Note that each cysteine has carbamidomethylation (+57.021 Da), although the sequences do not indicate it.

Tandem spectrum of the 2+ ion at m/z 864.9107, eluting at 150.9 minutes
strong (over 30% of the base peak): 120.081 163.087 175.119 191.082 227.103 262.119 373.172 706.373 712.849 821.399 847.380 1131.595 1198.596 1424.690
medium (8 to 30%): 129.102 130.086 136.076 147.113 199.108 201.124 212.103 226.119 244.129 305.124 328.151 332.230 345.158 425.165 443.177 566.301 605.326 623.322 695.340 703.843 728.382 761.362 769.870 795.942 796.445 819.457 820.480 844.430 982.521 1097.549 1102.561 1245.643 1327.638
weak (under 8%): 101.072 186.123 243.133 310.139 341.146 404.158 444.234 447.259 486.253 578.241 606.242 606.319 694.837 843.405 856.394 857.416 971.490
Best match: [+43.0058]-FNPETDYLTGTDGKK - confident, 99%
Molecular formula: C75H113N19O28; Calculated monoisotopic mass: 1727.8002 Da; Precursor mass error: +3.8 ppm; Share of listed intensity explained: 59%; Backbone bonds with an ion: 12 of 14; Organism: Homo sapiens; Observed mass: 1727.807 Da
Labelled peaks: y(1) at 147.11, y(3) at 332.23, y(4) at 447.26, y(6) at 605.33, y(7) at 706.37, y(8) at 819.46, y(9) at 982.52, y(10) at 1097.55, y(11) at 1198.60, y(12) at 1327.64, y(13) at 1424.69, y(13)^2 at 712.85, y(14)^2 at 769.87, b(1) at 191.08, b(2) at 305.12, y(1)-H2O at 129.10, y(1)-NH3 at 130.09, y(13)-H2O^2 at 703.84, y(14)-NH3^2 at 761.36, a(1) at 163.09, precursor-NH3^2 at 856.39, internal-GK at 186.12, internal-PE-CO at 199.11, internal-NP at 212.10, internal-PE at 227.10, internal-PET-H2O at 310.14, internal-PET at 328.15, internal-NPE at 341.15, internal-PETD at 443.18, internal-PETDY at 606.24, immonium F at 120.08, immonium Y at 136.08

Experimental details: The sample under study is from Homo sapiens. Sample details: material: cell line; strain: KURAMOCHI. Cleavage enzyme: trypsin. Fragmentation method: HCD.